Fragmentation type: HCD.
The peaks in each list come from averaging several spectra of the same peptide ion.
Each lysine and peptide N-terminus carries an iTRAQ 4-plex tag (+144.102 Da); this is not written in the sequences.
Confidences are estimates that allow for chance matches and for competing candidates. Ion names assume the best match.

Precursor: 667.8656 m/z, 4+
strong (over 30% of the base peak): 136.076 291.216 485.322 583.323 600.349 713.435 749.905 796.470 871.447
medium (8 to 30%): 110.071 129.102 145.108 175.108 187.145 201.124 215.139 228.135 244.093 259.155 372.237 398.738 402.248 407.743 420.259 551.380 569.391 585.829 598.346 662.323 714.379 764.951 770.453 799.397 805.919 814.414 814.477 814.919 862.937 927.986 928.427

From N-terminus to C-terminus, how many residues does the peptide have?
It contains 19 residues.

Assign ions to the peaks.
291.216 is y1, 420.259 is y2, 583.323 is y3, 799.397 is y5, 714.379 is y9^2+, 749.905 is y10^2+, 871.447 is y12^2+, 927.986 is y13^2+, 259.155 is b1, 372.237 is b2, 485.322 is b3, 600.349 is b4, 713.435 is b5, 814.477 is b6, 402.248 is y2-H2O, 805.919 is y11-NH3^2+, 862.937 is y12-NH3^2+, 796.470 is b6-H2O, 187.145 is int(IT-CO), 215.139 is int(IT), 228.135 is int(LN), 244.093 is int(NE), 136.076 is Y immonium, 145.108 is cleaved tag

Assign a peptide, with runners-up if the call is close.
NLIDITLNEANKIESEYEK, confident

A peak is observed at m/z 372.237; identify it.
m/z 372.237 is labelled b2, which refers to the first 2 residues (NL), charge 1+.

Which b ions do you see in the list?
b1, b2, b3, b4, b5 and b6.

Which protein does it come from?
Reticulocyte-binding protein homolog 2a (RH2a, Q8IDX6), residues 1219 to 1237; the same sequence is also encoded elsewhere (other genes: 1).

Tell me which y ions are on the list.
y1, y2, y3, y5, y9, y10, y12 and y13.